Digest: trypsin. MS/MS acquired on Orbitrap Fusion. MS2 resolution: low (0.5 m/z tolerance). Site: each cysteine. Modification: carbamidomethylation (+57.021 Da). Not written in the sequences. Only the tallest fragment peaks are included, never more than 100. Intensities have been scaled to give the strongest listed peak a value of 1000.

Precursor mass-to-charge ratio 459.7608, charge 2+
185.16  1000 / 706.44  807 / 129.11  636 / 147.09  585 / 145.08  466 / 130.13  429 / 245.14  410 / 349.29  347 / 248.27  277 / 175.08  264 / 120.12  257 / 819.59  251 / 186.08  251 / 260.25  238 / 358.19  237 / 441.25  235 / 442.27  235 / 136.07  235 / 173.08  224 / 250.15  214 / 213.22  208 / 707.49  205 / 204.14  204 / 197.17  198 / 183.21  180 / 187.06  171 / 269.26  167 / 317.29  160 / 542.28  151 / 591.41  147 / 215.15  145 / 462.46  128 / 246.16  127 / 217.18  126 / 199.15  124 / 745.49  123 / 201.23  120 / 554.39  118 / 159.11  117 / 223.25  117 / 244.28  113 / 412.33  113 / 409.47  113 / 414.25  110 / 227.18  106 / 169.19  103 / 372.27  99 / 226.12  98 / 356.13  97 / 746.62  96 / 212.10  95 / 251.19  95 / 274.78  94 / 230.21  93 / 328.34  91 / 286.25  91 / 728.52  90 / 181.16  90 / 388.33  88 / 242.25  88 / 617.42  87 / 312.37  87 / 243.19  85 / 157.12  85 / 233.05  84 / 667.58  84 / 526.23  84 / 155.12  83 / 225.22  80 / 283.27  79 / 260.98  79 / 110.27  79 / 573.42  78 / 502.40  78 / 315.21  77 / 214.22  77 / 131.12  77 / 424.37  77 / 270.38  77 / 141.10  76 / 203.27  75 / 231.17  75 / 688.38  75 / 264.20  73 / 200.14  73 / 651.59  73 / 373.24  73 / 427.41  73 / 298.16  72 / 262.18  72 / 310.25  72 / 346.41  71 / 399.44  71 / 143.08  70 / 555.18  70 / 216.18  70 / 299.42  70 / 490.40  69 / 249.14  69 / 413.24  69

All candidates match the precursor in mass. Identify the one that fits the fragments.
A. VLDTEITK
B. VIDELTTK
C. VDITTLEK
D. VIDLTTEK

B, sequence VIDELTTK. Matched b and y ions per candidate: 8 for A, 10 for B, 6 for C and 8 for D.

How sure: 99%
Labelled peaks: 129.11 y1-H2O, 147.09 y1, 185.16 a2, 213.22 b2, 230.21 y2-H2O, 248.27 y2, 310.25 b3-H2O, 328.34 b3, 349.29 y3, 462.46 y4, 573.42 y5-H2O, 591.41 y5, 688.38 y6-H2O, 706.44 y6, 707.49 y6 iso1, 819.59 y7